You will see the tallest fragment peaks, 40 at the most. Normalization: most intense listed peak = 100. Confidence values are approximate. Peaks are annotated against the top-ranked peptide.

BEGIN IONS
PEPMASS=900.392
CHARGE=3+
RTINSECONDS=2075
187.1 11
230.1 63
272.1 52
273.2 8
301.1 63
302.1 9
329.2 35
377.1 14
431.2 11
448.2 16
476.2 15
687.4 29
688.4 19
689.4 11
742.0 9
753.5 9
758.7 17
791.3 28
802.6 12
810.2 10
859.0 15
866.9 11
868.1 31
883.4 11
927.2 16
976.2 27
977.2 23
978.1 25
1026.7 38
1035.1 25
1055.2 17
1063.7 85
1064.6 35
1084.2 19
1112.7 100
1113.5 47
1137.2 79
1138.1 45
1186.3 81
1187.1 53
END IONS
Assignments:
272.1  y(2)
758.7  y(14)^2
802.6  y(15)^2
859.0  y(16)^2
976.2  y(18)^2
1026.7  y(19)^2
1084.2  y(20)^2
1112.7  y(21)^2
742.0  y(21)^3
1186.3  y(22)^2
230.1  b(3)
329.2  b(4)
476.2  b(5)
753.5  y(15)-98^2
883.4  y(17)-98^2
927.2  y(18)-98^2
1035.1  y(20)-98^2
1063.7  y(21)-98^2
1137.2  y(22)-98^2
301.1  a(4)
448.2  a(5)
791.3  y(22)^3 or y(23)-98^3
868.1  parent-98^3
Sequences that fit:
1. GGDVFGDTSFLSNHGGSSGSTHRS[Phospho]PR: 55%
2. GGDVFGDTSFLSNHGGS[Phospho]SGSTHRSPR: 15%
3. GGDVFGDTSFLSNHGGSS[Phospho]GSTHRSPR: 15%
The peaks do not settle the modification site.
Protein match: Cdc42 effector protein 1 (CDC42EP1, Q00587) | Location: 54-79 | Protein's organism: Homo sapiens

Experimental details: The sample comes from Homo sapiens. Recorded for this sample: strain: HEK; material: cell lysate; extract: GFP-Trap immunoprecipitation, on-bead trypsin/LysC digest; time: 2 days after transfection. Digestion enzyme: trypsin. Spectra were acquired by HCD fragmentation; the instrument was Orbitrap Fusion. Fragment masses are of low resolution, good to about 0.5 m/z.